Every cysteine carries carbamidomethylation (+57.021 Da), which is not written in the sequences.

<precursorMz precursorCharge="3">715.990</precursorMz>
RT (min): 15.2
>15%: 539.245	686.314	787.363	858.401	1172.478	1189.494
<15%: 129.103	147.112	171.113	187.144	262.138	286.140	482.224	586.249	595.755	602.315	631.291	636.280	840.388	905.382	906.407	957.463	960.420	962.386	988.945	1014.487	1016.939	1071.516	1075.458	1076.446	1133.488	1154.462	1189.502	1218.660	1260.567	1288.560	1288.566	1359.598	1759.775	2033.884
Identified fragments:
* 147.11 = y1 +K
* 262.14 = y2 +D
* 482.22 = y4 +GY
* 539.25 = y5 +G
* 686.31 = y6 +F
* 787.36 = y7 +T
* 858.40 = y8 +A
* 957.46 = y9 +V
* 1014.49 = y10 +G
* 1071.52 = y11 +G
* 1759.78 = y17
* 1016.94 = y20++ +GDT
* 171.11 = b2 +LG
* 286.14 = b3 +D
* 602.32 = b6 +TSK
* 960.42 = b9 +DEN
* 1075.46 = b10 +D
* 1189.49 = b12 +GG
* 1288.57 = b13 +V
* 1359.60 = b14 +A
* 129.10 = y1-H2O
* 840.39 = y8-H2O
* 1172.48 = b12-NH3
* 586.25 = b12-H2O++
* 1260.57 = a13
Candidate: LGDTSKDENDGGVATFGGYDK (very high)
Mods: none
Molecular formula: C90H136N24O37
Matched intensity: 84%
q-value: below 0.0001
Measured neutral mass: 2144.948 Da

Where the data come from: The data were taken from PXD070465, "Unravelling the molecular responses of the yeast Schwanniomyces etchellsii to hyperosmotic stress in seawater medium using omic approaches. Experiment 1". Conditions of this sample: organism: Schwanniomyces etchellsii; strain: CECT 11406; material: yeast cells. Digestion: trypsin. Instrument | TripleTOF 6600+.